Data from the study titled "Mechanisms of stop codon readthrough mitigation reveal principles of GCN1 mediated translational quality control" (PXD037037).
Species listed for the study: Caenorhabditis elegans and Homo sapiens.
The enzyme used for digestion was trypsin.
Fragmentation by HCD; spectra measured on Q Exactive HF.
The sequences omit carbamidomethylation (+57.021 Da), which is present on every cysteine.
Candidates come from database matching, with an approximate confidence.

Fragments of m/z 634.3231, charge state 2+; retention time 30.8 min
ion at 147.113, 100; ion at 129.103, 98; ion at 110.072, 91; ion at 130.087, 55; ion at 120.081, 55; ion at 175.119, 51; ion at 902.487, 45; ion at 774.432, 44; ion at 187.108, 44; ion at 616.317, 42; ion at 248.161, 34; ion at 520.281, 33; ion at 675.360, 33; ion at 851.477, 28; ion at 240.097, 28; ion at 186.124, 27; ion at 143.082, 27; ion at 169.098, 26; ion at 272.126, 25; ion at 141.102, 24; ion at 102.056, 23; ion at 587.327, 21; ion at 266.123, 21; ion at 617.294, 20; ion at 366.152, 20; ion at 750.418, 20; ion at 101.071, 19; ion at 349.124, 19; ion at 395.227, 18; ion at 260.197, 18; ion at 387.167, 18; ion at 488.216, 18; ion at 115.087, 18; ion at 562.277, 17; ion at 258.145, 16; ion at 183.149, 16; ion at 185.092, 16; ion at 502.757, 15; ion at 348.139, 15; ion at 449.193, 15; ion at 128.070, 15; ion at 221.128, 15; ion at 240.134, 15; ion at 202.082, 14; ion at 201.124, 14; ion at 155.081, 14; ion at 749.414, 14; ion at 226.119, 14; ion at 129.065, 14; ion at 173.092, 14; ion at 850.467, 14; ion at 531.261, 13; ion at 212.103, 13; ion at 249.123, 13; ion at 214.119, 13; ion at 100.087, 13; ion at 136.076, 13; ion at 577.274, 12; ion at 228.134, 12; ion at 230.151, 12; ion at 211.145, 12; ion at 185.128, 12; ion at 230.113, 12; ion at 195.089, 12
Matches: {"NNHQVLINCR": 0.99}
Formula: C51H86N20O16S
Precursor error: +5.1 ppm
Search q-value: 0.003
Source protein: Probable small nuclear ribonucleoprotein Sm D2 (snr-4, Q18786)
Position in protein: 38-47
Protein's organism: Caenorhabditis elegans
Precursor neutral mass: 1266.632 Da
Ions assigned: y1 +R at 175.12, y3 +NC at 449.19, y4 +I at 562.28, y5 +L at 675.36, y6 +V at 774.43, y7 +Q at 902.49, y8(2+) +H at 520.28, b3 +NNH at 366.15, b3-H2O at 348.14, b3-NH3 at 349.12, imm(Q) at 101.07, imm(H) at 110.07